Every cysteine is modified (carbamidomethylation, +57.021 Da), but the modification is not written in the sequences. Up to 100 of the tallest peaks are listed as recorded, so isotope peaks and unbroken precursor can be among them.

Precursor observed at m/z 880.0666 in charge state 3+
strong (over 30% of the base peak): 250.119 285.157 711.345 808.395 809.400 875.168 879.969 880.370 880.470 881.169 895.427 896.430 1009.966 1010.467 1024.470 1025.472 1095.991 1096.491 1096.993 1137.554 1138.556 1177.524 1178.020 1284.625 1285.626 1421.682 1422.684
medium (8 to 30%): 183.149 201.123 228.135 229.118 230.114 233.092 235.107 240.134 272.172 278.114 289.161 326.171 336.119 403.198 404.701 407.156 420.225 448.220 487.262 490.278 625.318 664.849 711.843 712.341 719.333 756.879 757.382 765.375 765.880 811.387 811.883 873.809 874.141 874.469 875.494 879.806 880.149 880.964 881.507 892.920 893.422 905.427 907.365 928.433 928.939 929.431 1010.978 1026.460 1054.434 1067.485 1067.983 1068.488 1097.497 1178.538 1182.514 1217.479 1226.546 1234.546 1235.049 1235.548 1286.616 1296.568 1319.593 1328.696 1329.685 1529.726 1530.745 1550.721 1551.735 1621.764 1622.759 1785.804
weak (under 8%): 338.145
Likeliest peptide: GLNYGDYAYAEHFIESPGTTYNR, very strong, 99%
PTMs: none
Error: +0.3 ppm
Matched intensity: 67%
Cleavages seen: 17 of 22
Source protein: Peptidase, M16 (Pitrilysin) family (MXAN_2091, Q1DAK3)
Position in protein: 341-363
Precursor neutral mass: 2637.178 Da
Order not fixed by the main ion series: G1-L2, G18-Y21, N22-R23
Explained peaks: 228.135 [int LN], 235.107 [int YA], 250.119 [int NY-CO], 278.114 [int NY], 285.157 [b3+], 289.161 [y2+], 336.119 [int YGD], 338.145 [int AEH], 404.701 [y7++], 407.156 [int GDYA], 420.225 [a4+], 448.220 [b4+], 711.345 [y6+], 808.395 [y7+], 809.400 [y7+ iso1], 811.387 [y14++], 811.883 [y14++ iso1], 892.920 [y15++], 893.422 [y15++ iso1], 895.427 [y8+], 896.430 [y8+ iso1], 928.433 [y16++], 928.939 [y16++ iso1], 1009.966 [y17++], 1010.467 [y17++ iso1], 1024.470 [y9+], 1025.472 [y9+ iso1], 1067.485 [y18++], 1067.983 [y18++ iso1], 1068.488 [y18++ iso2], 1095.991 [y19++], 1096.491 [y19++ iso1], 1096.993 [y19++ iso2], 1097.497 [y19++ iso3], 1137.554 [y10+], 1138.556 [y10+ iso1], 1177.524 [y20++], 1178.020 [y20++ iso1], 1234.546 [y21++], 1235.049 [y21++ iso1], 1235.548 [y21++ iso2], 1284.625 [y11+], 1285.626 [y11+ iso1], 1319.593 [parent++], 1421.682 [y12+], 1422.684 [y12+ iso1], 1550.721 [y13+], 1551.735 [y13+ iso1], 1621.764 [y14+], 1622.759 [y14+ iso1]

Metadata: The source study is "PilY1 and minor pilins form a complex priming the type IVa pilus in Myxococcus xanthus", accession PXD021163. Sample source (organism): Myxococcus xanthus DK 1622. Sample details: strain: DK1622 derivative. The enzyme used for digestion was trypsin. The instrument in this experiment was Q Exactive.